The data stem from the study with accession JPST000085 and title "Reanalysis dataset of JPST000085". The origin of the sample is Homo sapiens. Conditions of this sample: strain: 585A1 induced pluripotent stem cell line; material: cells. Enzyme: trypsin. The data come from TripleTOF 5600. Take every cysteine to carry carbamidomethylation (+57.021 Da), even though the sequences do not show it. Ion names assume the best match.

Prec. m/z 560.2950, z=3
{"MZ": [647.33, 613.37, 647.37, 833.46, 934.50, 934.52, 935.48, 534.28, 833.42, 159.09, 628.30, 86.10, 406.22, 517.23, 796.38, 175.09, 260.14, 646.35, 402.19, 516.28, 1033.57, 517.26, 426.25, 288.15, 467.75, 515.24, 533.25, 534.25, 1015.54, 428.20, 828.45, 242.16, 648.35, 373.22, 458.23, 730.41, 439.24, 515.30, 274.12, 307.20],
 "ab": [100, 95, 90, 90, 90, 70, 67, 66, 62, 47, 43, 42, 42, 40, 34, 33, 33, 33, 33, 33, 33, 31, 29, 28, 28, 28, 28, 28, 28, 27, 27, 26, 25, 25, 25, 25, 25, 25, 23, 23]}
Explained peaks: 86.10 [immonium L/I], 159.09 [immonium W], 175.09 [a2], 274.12 [b3], 402.19 [LQC internal], 406.22 [y3], 467.75 [y7^2+], 515.24 [b6-18], 517.26 [y4-17], 533.25 [b6], 534.28 [y4], 647.37 [y5], 828.45 [b9-18], 833.46 [y6], 934.50 [y7], 1015.54 [y8-18], 1033.57 [y8]
Rank 1: MAAASTLVTWLQCVK
Probability correct: 90%
Mods: only the fixed ones | Elemental formula: C74H123N19O21S2 | Monoisotopic mass: 1677.8582 Da | Matched intensity: 45% | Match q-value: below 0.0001